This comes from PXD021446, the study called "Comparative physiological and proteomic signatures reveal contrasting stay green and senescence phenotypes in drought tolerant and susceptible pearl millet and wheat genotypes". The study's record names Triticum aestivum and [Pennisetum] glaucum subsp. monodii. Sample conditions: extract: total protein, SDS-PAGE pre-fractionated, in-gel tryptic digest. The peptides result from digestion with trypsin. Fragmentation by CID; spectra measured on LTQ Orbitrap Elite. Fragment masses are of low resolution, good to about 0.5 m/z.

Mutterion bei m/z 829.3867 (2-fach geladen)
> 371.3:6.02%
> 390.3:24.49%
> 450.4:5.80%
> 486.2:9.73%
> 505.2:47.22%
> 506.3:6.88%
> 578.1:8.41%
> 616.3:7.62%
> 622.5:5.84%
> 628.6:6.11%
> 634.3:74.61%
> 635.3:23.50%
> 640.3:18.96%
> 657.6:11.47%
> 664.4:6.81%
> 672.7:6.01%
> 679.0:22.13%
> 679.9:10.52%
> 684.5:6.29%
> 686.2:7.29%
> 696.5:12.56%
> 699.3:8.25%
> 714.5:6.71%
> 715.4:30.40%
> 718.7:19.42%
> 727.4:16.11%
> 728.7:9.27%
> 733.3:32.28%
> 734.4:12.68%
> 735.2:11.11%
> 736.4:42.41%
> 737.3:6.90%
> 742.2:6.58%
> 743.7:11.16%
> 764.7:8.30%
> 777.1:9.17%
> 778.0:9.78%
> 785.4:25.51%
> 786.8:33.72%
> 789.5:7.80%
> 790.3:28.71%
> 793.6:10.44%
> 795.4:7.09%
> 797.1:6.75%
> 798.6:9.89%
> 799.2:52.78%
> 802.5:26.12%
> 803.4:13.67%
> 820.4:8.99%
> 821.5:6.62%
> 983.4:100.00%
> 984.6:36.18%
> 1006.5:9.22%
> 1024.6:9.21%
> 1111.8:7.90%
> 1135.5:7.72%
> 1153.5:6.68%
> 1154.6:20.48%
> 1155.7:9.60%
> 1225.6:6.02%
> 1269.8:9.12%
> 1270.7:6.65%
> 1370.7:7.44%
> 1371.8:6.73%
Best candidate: SVTTDK[Carbamyl]YSVEDSQR 0.90
Elemental formula: C67H108N20O29
Calculated monoisotopic mass: 1656.7591 Da
Precursor mass error: -0.2 ppm
Explained intensity: 55%
Assignments: {"b4-H2O": 371.3, "y3": 390.3, "b5-H2O": 486.2, "y4": 505.2, "y4 13C": 506.3, "y9++": 578.1, "y5-H2O": 616.3, "y5": 634.3, "y5 13C": 635.3, "y6-H2O": 715.4, "y12-H2O++": 727.4, "y6": 733.3, "y6 13C": 734.4, "y12++": 736.4, "y7-H2O": 802.5, "y8": 983.4, "y8 13C": 984.6, "b9-H2O": 1006.5, "b9": 1024.6, "b10-H2O": 1135.5, "b10": 1153.5, "y9": 1154.6, "y9 13C": 1155.7, "y11": 1370.7, "y11 13C": 1371.8}